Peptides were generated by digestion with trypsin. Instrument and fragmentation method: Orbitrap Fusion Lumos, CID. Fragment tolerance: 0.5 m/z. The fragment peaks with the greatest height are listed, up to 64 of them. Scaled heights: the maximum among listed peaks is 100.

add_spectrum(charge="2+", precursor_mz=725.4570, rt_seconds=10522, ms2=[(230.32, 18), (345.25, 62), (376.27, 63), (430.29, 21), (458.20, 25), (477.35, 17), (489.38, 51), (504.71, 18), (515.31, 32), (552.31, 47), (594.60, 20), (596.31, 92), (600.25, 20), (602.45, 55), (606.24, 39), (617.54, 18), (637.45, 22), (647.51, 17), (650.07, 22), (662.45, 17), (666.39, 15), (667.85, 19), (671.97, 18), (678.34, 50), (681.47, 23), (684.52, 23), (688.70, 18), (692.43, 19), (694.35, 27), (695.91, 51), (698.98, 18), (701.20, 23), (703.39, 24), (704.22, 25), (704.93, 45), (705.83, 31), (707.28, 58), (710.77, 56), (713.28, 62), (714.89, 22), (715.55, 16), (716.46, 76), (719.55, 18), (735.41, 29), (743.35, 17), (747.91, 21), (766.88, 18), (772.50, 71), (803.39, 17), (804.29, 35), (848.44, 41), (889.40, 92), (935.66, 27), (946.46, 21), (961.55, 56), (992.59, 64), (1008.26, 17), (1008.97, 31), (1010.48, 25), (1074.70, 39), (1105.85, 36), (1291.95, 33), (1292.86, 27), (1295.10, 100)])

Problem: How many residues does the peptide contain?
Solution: Its length is 9 residues.

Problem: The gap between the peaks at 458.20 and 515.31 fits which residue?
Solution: Between the peaks lies a gap of 57.11, matching glycine (G), for which the residue mass is 57.02.

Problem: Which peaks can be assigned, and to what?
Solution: [(345.25, "b1"), (376.27, "y1"), (430.29, "a2"), (458.20, "b2"), (489.38, "y2"), (515.31, "b3"), (602.45, "y3"), (678.34, "b4"), (715.55, "y4"), (716.46, "parent-H2O++"), (735.41, "b5"), (772.50, "y5"), (848.44, "b6"), (935.66, "y6"), (961.55, "b7"), (992.59, "y7"), (1074.70, "b8"), (1105.85, "y8")]

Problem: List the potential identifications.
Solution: [TMT6plex]-DLGYGLLLK[TMT6plex] (confidence 99%)

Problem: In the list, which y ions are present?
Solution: y1, y2, y3, y4, y5, y6, y7 and y8.